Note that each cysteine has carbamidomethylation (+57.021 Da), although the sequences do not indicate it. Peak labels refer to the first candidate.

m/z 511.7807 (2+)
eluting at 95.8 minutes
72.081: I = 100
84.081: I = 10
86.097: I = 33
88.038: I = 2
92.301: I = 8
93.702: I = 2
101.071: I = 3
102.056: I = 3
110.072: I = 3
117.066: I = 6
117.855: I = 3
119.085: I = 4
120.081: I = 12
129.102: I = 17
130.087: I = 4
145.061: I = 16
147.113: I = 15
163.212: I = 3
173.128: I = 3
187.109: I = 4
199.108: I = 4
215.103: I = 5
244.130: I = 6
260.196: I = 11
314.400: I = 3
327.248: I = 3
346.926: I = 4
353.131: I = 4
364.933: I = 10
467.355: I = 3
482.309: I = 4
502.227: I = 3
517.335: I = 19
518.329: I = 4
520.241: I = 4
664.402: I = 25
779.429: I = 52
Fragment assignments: y1 +K at 147.113 | y2 +L at 260.196 | y5 +GSL at 517.335 | y6 +F at 664.402 | y7 +D at 779.429 | b2 +SG at 145.061 | b3 +V at 244.130 | y1-H2O at 129.102 | y1-NH3 at 130.087 | a2 at 117.066 | VD-CO internal at 187.109 | VD internal at 215.103 | imm(V) at 72.081 | imm(K-NH3) at 84.081 | imm(L/I) at 86.097 | imm(D) at 88.038 | imm(F) at 120.081
Best hit: SGVDFGSLLK - 99%
Modifications: none
Chemical formula: C46H75N11O15
Calculated monoisotopic mass: 1021.5444 Da
Precursor error: +2.4 ppm
Intensity explained: 82%
Cleavages seen: 6 of 9
Organism: Mus musculus
Precursor neutral mass: 1021.547 Da
Residues the ladder does not order: S1-G2, G6-L8

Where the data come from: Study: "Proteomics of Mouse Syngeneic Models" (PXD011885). Sample origin: Mus musculus. Proteolysis: trypsin. Precursors were fragmented using HCD; instrument: Q Exactive.